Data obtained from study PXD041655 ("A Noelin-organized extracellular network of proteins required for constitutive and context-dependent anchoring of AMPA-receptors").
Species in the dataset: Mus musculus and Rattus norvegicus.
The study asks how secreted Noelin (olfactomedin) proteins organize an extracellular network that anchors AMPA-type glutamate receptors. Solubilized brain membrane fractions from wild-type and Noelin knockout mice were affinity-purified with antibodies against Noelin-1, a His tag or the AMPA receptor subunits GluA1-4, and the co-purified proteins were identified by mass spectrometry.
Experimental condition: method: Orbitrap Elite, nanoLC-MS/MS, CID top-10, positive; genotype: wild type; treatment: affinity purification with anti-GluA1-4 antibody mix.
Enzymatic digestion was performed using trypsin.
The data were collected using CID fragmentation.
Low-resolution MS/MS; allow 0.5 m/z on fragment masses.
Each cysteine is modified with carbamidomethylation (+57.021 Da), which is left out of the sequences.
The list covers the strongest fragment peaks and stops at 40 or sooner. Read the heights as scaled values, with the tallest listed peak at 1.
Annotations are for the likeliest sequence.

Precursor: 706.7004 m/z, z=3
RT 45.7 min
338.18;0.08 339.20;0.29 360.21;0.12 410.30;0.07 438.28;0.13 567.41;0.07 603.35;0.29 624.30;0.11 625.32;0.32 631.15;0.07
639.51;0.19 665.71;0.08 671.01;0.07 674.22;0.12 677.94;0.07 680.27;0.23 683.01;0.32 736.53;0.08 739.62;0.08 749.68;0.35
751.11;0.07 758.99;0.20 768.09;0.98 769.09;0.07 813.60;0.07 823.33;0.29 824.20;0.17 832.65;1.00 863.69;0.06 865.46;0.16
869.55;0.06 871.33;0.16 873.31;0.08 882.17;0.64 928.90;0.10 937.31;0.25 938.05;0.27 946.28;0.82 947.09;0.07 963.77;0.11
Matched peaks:
360.21 y3
603.35 y5
865.46 y7
639.51 y11++
683.01 y12++
739.62 y13++
768.09 y14++
832.65 y15++
882.17 y16++
946.28 y17++
338.18 b3-H2O
339.20 b3-NH3
438.28 b4-NH3
567.41 b5-NH3
624.30 b6-NH3
736.53 b7-H2O
749.68 b14-H2O++
963.77 b18-H2O++
823.33 b8-H2O or y15-H2O++
Peptide candidates:
- QVQVEGLSGNIKFDQN[Deamidated]GKR (85%)
Elemental formula: C90H148N28O31
Monoisotopic mass: 2117.0865 Da
Mass error: -3.4 ppm
Matched intensity: 70%
Precursor neutral mass: 2117.079 Da